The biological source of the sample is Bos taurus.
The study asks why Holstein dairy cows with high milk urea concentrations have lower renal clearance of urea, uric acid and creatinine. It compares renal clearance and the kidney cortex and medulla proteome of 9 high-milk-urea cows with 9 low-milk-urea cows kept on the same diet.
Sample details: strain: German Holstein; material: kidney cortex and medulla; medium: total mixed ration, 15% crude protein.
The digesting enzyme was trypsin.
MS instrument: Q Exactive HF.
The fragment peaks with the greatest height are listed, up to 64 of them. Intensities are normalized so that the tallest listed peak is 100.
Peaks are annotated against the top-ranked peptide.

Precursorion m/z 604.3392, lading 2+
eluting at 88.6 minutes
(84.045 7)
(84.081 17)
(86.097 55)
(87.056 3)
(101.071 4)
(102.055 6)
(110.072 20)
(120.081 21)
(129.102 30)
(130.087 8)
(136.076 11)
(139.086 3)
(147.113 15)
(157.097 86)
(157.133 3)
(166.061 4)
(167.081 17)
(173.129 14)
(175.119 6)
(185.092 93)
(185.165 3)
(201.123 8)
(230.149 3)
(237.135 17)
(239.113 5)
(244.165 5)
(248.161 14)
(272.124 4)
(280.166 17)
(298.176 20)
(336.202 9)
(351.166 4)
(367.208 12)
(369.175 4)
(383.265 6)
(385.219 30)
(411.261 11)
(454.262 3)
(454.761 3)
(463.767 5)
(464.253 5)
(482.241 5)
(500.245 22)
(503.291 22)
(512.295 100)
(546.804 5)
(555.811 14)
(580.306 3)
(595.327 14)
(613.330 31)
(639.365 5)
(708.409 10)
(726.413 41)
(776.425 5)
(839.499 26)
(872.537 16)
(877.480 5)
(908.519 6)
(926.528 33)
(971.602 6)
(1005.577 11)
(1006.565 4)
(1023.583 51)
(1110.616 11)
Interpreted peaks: 512.295 y9++, 185.092 b2, 157.097 a2, 86.097 imm L/I, 1023.583 y9, 726.413 y6, 926.528 y8, 613.330 y5, 129.102 y1-H2O, 385.219 y3, 839.499 y7, 503.291 y9-H2O++, 500.245 y4, 110.072 imm H, 298.176 internal-PSL, 280.166 internal-PSL-H2O, 84.081 imm K-NH3, 167.081 b2-H2O, 147.113 y1, 595.327 precursor-H2O++, 555.811 y10++, 173.129 internal-SL-CO, 248.161 y2, 367.208 y3-H2O, 1110.616 y10, 411.261 internal-PSLL, 1005.577 y9-H2O, 708.409 y6-H2O, 130.087 y1-NH3, 201.123 internal-SL, 908.519 y8-H2O, 464.253 b5-H2O, 546.804 y10-H2O++, 239.113 internal-HT, 463.767 y8++, 369.175 b4, 351.166 b4-H2O, 1006.565 y9-NH3, 272.124 internal-SPS, 454.761 y8-H2O++, 230.149 y2-H2O
Possible peptides:
* PSPSLLIDHTK, almost certain
Intensity explained: 85%; Cleavages seen: 10 of 10; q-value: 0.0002; Species: Bos taurus